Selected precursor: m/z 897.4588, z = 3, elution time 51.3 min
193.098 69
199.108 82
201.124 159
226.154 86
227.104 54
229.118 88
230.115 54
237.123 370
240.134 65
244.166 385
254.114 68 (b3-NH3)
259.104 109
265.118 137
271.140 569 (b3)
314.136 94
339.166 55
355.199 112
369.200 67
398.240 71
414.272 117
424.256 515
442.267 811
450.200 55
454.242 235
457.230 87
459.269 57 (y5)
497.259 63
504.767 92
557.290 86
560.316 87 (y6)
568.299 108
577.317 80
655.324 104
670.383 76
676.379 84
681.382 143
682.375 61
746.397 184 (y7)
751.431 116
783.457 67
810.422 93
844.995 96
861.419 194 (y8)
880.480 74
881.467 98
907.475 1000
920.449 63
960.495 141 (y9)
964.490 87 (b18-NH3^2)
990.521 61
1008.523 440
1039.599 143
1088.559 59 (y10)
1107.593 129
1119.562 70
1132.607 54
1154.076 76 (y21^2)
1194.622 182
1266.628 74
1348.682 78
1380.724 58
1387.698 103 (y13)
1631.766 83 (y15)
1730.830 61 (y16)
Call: NGVLPQTLHVDEPTTQVDWTAGGVR [0.90]
Theoretical neutral mass: 2689.3460 Da
Explained intensity: 19%
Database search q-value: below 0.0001
Precursor neutral mass: 2689.355 Da
Order taken from the database: N1-V3, P5-H9, D11-E12, P13-T15, A21-R25
Apparently also in the isolation window: TYGQAVEKLETGAFSVTPELAQHGR, charge 3, m/z 897.12; its peaks: b2 265.118, y3 369.200, b4 450.200, y4 497.259, y5 568.299, y6 681.382, y7 810.422, y8 907.475, b9 990.521, y9 1008.523, y10 1107.593, b10 1119.562, y11 1194.622, b13 1348.682

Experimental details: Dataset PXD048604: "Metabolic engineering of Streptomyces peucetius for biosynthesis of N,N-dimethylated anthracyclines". Origin (species): Streptomyces peucetius subsp. caesius. The proteins had been digested by trypsin. Run on Q Exactive HF, fragmented with HCD.